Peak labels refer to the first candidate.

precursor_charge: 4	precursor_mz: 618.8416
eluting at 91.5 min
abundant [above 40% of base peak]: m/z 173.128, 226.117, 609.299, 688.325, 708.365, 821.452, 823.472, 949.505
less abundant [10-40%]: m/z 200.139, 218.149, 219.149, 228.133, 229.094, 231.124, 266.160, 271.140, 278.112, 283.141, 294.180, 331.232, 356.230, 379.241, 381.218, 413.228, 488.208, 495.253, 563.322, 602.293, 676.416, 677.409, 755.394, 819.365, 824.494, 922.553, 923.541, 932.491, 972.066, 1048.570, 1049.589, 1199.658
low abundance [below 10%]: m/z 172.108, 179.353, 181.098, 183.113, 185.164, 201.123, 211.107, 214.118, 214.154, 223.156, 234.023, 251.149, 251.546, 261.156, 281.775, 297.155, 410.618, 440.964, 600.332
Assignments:
294.180 → y2
381.218 → y3
495.253 → y4
609.299 → y5
708.365 → y6
821.452 → y7
949.505 → y8
1048.570 → y9
266.160 → b2
563.322 → b5
676.416 → b6
823.472 → b7
922.553 → b8
1199.658 → b11
600.332 → b11 2+
932.491 → y8-NH3
173.128 → internal TV-CO
183.113 → internal TV-H2O
200.139 → internal QV-CO
201.123 → internal TV
214.118 → internal VN
226.117 → internal PQ
228.133 → internal QV
229.094 → internal NN
278.112 → internal YGG
283.141 → internal GPQ
Likeliest peptide: KHPTVLFVYGGPQVQLVNNSFK
Conf.: very high
Molecular formula: C116H178N30O30
Intensity explained: 66%
Cleavages seen: 14 of 21
Protein: Dipeptidyl peptidase 9 (DPP9, Q86TI2)
Organism: Homo sapiens
Measured neutral mass: 2471.337 Da
Residues the ladder does not order: K1-H2, P3-V5, Y9-G11, P12-Q13, F21-K22

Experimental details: Species: Homo sapiens. The sample: material: cultured cells; fraction: HILIC fraction 12. The protease used was trypsin. Which fragmentation method? HCD.